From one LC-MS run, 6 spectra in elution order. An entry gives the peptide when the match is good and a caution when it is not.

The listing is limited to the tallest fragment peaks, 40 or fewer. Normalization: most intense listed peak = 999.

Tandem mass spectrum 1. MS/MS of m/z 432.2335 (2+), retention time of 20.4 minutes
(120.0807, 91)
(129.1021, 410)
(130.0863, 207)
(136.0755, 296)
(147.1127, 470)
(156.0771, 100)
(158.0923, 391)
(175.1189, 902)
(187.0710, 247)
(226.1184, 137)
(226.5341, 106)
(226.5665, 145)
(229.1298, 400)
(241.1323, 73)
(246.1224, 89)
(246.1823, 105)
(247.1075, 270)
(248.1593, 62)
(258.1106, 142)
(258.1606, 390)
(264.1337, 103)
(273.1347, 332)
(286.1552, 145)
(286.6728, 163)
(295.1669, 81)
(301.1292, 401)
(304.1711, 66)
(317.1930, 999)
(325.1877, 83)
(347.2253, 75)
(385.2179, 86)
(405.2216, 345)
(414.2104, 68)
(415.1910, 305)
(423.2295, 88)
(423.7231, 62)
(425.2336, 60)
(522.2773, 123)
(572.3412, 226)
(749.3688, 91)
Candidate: QYPQVTK
ID confidence: more likely than not, 75%
Alternatives: another sequence or form, less likely, 25%
Ions assigned:
ion	m/z
y1-H2O	129.1021
y1-NH3	130.0863
immonium Y	136.0755
y1	147.1127
y2	248.1593
a2	264.1337
y5^2	286.6728
y3	347.2253
precursor-H2O^2	423.2295
precursor-NH3^2	423.7231
y5	572.3412

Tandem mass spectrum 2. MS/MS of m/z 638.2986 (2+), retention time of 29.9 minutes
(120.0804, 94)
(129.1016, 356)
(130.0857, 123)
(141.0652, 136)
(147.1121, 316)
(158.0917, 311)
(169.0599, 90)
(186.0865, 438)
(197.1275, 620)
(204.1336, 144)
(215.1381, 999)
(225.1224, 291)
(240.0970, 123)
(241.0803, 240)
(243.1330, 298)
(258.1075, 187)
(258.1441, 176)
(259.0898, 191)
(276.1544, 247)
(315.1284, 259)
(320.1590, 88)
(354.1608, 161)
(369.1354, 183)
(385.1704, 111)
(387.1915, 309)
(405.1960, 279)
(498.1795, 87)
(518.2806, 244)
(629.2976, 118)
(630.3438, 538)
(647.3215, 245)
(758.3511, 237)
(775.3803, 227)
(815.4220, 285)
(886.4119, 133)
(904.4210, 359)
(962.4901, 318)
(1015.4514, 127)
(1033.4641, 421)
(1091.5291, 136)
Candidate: ELEEQEIEEK
ID confidence: almost certain, 99%
Ions assigned:
ion	m/z
y1-H2O	129.1016
y1-NH3	130.0857
y1	147.1121
a2	215.1381
b2-H2O	225.1224
int EQ-H2O	240.0970
int EE-H2O	241.0803
b2	243.1330
int EQ	258.1075
y2-H2O	258.1441
int EE	259.0898
y2	276.1544
b3-H2O	354.1608
y3	405.1960
y4	518.2806
precursor-H2O^2	629.2976
y5	647.3215
y6-NH3	758.3511
y6	775.3803
y7-H2O	886.4119
y7	904.4210
y8-H2O	1015.4514
y8	1033.4641

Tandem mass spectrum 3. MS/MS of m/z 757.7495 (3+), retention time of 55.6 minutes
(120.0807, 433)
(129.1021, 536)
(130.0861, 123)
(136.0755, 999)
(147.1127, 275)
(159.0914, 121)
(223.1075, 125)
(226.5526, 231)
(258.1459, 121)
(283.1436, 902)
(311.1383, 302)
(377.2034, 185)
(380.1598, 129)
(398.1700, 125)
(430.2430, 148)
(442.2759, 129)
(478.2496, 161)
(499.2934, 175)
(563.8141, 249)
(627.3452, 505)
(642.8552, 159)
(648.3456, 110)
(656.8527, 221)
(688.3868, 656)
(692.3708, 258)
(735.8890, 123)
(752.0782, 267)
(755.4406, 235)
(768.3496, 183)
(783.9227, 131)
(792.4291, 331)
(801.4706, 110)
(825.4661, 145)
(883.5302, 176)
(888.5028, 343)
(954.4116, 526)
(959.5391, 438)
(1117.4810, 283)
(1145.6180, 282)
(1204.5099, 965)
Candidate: unidentified

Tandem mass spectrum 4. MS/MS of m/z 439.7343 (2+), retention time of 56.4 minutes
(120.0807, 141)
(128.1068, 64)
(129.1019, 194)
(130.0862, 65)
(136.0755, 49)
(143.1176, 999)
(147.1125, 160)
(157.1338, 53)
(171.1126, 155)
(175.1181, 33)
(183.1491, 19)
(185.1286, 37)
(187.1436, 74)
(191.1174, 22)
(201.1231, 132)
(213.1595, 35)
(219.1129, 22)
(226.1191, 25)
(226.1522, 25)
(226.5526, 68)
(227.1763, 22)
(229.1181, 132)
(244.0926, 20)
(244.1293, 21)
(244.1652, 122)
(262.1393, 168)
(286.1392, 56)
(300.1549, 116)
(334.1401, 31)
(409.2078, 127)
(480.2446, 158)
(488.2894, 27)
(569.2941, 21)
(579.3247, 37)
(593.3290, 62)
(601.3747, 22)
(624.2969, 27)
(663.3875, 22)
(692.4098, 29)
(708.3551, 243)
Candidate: unknown

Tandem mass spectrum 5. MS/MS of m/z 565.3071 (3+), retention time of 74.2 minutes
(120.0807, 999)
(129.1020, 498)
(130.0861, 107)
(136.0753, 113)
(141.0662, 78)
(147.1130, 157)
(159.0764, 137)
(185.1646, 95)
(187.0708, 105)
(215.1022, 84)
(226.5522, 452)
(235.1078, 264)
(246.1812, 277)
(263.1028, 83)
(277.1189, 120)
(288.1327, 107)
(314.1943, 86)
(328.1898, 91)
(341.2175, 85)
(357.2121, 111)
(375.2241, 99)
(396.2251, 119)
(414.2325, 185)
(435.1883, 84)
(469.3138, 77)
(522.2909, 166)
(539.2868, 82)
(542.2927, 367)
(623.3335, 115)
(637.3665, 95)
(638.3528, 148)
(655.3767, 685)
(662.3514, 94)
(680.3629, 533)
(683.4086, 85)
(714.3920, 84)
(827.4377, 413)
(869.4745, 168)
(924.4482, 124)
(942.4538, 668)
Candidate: no reliable match
Part of the spectrum fits: GEKVQLVDFGTFEVK/3 at m/z 565.97, with y1 147.1130, b2 187.0708, y2 246.1812, y3 375.2241, b4 414.2325, y4 522.2909, b5 542.2927, b6 655.3767, y6 680.3629, b8 869.4745, y8 942.4538

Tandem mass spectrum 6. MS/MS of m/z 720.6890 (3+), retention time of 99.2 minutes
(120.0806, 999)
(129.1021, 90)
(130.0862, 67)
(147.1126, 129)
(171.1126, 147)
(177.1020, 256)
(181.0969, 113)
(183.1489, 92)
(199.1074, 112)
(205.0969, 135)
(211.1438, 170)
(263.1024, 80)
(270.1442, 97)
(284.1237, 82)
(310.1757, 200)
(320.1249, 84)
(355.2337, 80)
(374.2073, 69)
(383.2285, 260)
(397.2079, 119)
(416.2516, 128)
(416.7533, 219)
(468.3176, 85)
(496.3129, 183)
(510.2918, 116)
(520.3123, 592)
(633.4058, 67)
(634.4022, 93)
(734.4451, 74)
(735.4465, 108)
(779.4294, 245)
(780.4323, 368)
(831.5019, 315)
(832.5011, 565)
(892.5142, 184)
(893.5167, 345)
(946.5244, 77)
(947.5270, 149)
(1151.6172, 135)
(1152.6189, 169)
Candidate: unknown

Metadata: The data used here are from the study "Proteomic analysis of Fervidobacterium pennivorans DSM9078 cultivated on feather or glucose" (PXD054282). Sample organism: Fervidobacterium pennivorans DSM 9078. Sample conditions: strain: DSM 9078; genome: CP003260. The protease used was trypsin. Spectrometer: Orbitrap Exploris 480.